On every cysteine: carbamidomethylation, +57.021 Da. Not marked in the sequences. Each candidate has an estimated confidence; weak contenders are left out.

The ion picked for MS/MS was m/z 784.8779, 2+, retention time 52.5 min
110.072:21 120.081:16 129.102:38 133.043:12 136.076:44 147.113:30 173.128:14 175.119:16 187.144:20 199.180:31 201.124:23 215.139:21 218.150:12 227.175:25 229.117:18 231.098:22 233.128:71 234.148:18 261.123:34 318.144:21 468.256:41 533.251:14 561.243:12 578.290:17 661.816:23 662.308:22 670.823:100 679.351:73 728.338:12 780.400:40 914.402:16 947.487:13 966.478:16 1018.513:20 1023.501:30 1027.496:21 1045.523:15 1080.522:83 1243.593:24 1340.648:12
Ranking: {"LDPYGGWTPNPHSK": "very strong, 99%"}
Modified residues: none | Precursor error: -0.4 ppm | Share of listed intensity explained: 73% | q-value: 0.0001 | From protein: Aminoacyl-histidine dipeptidase (GL50803_0015832, A0A644FAV9) | Taxon: Giardia intestinalis | Order not fixed by the main ion series: P9-N10, P11-H12
Fragment ions: 110.072: imm H; 129.102: y1-18; 136.076: imm Y; 147.113: y1; 201.124: a2; 229.117: b2; 233.128: internal-PY-28; 234.148: y2; 261.123: internal-PY; 318.144: internal-PYG; 468.256: y4; 561.243: internal-PYGGW; 661.816: y12-18^2; 662.308: y12-17^2; 670.823: y12^2; 679.351: y6; 728.338: y13^2; 780.400: y7; 966.478: y8; 1023.501: y9; 1080.522: y10; 1243.593: y11; 1340.648: y12

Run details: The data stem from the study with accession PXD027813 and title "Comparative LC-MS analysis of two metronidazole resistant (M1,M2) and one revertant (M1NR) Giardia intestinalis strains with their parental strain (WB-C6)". The sample was taken from Giardia lamblia ATCC 50803. The sample: material: trophozoite cells; medium: TYI-S-33; strain: WB-C6; genotype: parental, metronidazole sensitive. Proteins were digested with trypsin. Instrument: Q Exactive Plus; fragmentation: HCD.